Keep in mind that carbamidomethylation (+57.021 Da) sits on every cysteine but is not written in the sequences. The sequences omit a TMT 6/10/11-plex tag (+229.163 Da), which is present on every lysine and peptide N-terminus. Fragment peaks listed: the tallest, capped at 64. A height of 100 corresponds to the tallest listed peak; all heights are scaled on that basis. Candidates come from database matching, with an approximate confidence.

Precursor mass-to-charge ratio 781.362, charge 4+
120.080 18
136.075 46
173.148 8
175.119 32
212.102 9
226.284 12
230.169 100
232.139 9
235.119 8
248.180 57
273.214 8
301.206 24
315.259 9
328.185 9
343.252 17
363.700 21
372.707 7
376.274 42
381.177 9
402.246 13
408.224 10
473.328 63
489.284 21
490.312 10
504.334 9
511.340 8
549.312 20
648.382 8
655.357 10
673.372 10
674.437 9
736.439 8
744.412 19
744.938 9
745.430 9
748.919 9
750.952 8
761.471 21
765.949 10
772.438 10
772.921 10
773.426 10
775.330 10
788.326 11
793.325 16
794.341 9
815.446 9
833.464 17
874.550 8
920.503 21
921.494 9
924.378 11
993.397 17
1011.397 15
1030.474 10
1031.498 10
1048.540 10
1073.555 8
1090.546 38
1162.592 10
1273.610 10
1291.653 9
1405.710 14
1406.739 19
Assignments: 120.080: F immonium, 136.075: Y immonium, 175.119: y1, 230.169: cleaved tag, 232.139: y2, 402.246: y4, 549.312: y5, 648.382: y6, 775.330: b5-H2O, 793.325: b5, 833.464: y8, 920.503: y9, 924.378: b6, 993.397: b7-H2O, 1011.397: b7, 1048.540: y10, 1162.592: y11, 1273.610: y13-NH3
Top hit: CDNSSMSLQMGYTQGANQSGQVFGLGR [fairly confident, 90%]
Mods: only the fixed ones
Formula: C125[13C]4H205N38[15N]O45S3
Theoretical neutral mass: 3121.4218 Da
Backbone bonds with an ion: 12 of 26
Protein: Calponin-2 (CNN2, Q99439)
Protein positions: 240-266
Organism: Homo sapiens
Order not fixed by the main ion series: C1-S5, L8-A16, G20-Q21, G24-L25

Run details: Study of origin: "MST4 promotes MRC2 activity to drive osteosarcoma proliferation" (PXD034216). The sample is from Homo sapiens. The sample: strain: SaOS-2; material: osteosarcoma cells; tmt mix: MST4 overexpression and empty vector control, three replicates each. The digest was prepared with trypsin. Fragment spectra were generated by HCD and measured on Orbitrap Fusion.